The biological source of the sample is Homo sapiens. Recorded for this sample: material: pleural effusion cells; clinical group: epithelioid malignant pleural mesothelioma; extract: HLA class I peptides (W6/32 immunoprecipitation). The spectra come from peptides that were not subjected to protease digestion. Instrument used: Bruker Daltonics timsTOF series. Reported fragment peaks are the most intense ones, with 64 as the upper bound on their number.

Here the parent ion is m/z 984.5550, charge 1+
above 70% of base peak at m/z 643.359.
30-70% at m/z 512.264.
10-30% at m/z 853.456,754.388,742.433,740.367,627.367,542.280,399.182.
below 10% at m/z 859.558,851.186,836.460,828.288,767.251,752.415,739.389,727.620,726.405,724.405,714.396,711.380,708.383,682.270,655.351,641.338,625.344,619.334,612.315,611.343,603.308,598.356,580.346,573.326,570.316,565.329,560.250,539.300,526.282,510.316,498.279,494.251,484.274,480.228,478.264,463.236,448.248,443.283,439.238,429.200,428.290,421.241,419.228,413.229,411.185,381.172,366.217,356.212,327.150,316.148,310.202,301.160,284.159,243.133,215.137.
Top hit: LEVPVSDLL (95%)
Modified residues: none
Mass error: -6.3 ppm
Intensity explained: 54%
Bonds covered: 6 of 8
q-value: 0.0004
Source protein: Lysophosphatidylcholine acyltransferase 1 (LPCAT1, Q8NF37)
Protein positions: 376-384
Organism: Homo sapiens
Observed mass: 983.548 Da
Stretches of unproven order: L1-E2, V5-S6
Ions assigned: a2 at 215.14; b2 at 243.13; PVS internal at 284.16; SDL internal at 316.15; PVSD internal at 399.18; b4-H2O at 421.24; b4 at 439.24; PVSDL internal at 512.26; b6 at 625.34; y6 at 643.36; y7-H2O at 724.41; b7 at 740.37; y7 at 742.43; b8 at 853.46